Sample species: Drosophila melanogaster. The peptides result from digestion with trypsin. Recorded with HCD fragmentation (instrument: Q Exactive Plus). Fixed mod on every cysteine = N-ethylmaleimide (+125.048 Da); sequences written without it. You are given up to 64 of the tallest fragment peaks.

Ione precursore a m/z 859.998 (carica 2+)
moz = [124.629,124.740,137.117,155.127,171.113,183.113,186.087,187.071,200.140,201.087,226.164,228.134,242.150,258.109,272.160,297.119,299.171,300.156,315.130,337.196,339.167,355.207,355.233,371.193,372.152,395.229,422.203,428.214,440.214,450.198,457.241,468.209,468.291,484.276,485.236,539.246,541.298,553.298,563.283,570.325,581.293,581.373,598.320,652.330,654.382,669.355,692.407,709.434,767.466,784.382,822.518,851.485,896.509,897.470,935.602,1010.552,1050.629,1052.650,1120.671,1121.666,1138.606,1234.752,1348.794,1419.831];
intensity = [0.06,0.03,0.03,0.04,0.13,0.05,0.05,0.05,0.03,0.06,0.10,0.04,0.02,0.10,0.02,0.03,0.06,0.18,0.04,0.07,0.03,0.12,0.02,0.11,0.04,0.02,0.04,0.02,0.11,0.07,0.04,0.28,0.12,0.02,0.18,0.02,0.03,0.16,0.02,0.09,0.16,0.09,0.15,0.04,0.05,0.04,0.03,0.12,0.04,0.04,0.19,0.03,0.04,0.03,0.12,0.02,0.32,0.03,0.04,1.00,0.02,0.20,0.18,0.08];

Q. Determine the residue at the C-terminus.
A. Residue: lysine (K).

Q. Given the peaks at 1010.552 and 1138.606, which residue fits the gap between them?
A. A residue mass of 128.059, that of glutamine (Q), matches the observed gap of 128.054.

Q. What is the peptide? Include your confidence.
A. LGEANIADIIQLLEAK(+8) (confidence 0.99)

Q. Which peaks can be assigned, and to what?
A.
137.117,y1-H2O
155.127,y1
171.113,b2
186.087,internal AN
187.071,internal GE
200.140,internal NI-CO
201.087,internal EA
226.164,y2
228.134,internal NI
242.150,internal IQ
258.109,internal GEA
272.160,a3
297.119,internal EAN-H2O
299.171,internal ANI
300.156,b3
315.130,internal EAN
337.196,y3-H2O
355.207,y3
355.233,internal IIQ
371.193,b4
372.152,internal GEAN
428.214,internal EANI
457.241,a5
468.209,b5-NH3
468.291,y4
484.276,internal QLLE
485.236,b5
570.325,a6
581.293,b6-NH3
581.373,y5
598.320,b6
652.330,b7-NH3
669.355,b7
692.407,y6-NH3
709.434,y6
784.382,b8
822.518,y7
851.485,prec-NH3++
897.470,b9
935.602,y8
1010.552,b10
1050.629,y9
1121.666,y10
1138.606,b11
1234.752,y11
1348.794,y12
1419.831,y13

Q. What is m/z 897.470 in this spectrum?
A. m/z 897.470: b9, the first 9 residues (LGEANIADI), charge 1+.